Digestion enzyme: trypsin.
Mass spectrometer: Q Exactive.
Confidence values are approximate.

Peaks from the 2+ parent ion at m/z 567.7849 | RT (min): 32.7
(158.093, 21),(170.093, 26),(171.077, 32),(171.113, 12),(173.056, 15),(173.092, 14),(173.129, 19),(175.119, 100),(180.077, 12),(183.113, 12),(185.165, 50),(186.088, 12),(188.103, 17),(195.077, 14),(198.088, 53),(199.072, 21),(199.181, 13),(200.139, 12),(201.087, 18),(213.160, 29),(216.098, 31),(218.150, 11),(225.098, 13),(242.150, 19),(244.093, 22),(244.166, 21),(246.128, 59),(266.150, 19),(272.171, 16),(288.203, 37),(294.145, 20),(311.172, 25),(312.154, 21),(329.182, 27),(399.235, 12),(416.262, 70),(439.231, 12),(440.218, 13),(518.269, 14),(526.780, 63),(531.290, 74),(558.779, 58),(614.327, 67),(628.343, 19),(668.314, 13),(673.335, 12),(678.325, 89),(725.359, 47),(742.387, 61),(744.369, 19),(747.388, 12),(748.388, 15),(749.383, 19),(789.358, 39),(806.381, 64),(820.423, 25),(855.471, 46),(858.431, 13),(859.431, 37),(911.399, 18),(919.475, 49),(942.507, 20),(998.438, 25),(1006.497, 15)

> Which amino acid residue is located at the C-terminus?
Arginine, written R.

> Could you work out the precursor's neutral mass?
Evaluating 2 × (m/z − 1.00728) gives 1133.555 Da.

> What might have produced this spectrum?
QSLQM[+15.9949]DQIR
Reliability: 0.99
Competing matches: none close

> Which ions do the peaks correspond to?
175.119 [y1] | 288.203 [y2] | 416.262 [y3] | 531.290 [y4] | 266.150 [y4²⁺] | 678.325 [y5] | 806.381 [y6] | 919.475 [y7] | 1006.497 [y8] | 216.098 [b2] | 329.182 [b3] | 158.093 [y1-NH3] | 399.235 [y3-NH3] | 614.327 [y5-CH4SO] | 742.387 [y6-CH4SO] | 789.358 [y6-NH3] | 855.471 [y7-CH4SO] | 942.507 [y8-CH4SO] | 198.088 [b2-H2O] | 199.072 [b2-NH3] | 311.172 [b3-H2O] | 312.154 [b3-NH3] | 439.231 [b4-H2O] | 440.218 [b4-NH3] | 188.103 [a2] | 558.779 [precursor-H2O²⁺] | 242.150 [internal LQ] | 244.093 [internal DQ]